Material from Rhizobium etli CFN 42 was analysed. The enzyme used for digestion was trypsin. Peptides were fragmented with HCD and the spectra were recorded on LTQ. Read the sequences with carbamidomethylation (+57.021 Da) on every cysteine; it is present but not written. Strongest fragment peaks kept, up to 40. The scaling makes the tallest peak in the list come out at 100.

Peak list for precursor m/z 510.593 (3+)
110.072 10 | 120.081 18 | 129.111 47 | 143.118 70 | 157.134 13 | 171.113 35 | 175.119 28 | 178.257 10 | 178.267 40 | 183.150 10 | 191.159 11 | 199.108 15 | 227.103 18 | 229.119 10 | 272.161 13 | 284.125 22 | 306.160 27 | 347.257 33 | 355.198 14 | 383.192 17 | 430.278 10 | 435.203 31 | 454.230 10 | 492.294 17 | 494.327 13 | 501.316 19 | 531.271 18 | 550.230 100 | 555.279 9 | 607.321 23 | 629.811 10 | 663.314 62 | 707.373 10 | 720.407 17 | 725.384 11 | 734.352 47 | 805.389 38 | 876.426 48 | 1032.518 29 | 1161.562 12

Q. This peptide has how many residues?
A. Residues: 15.

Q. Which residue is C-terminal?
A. R, arginine.

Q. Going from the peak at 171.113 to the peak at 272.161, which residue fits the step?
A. A difference of 101.048 is observed; it matches threonine (T), residue mass 101.048.

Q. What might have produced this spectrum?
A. GITPEGVAAAIDEMR
How sure: near certain, 99%

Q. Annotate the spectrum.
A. a2 (143.118) | b2 (171.113) | y1 (175.119) | internal-TP (199.108) | internal-PE (227.103) | internal-ID (229.119) | b3 (272.161) | internal-PEG (284.125) | y2 (306.160) | internal-PEGV (383.192) | y3 (435.203) | internal-PEGVA (454.230) | y4 (550.230) | b6 (555.279) | y12^2+ (629.811) | y5 (663.314) | b8-H2O (707.373) | b8 (725.384) | y6 (734.352) | y7 (805.389) | y8 (876.426) | y10 (1032.518) | y11 (1161.562)

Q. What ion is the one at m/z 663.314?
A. Peak m/z 663.314 -> y5: the last 5 residues (IDEMR), charge 1+.

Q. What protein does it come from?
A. Nicotinamidase (pncA, Q2K6E7), residues 179 to 193.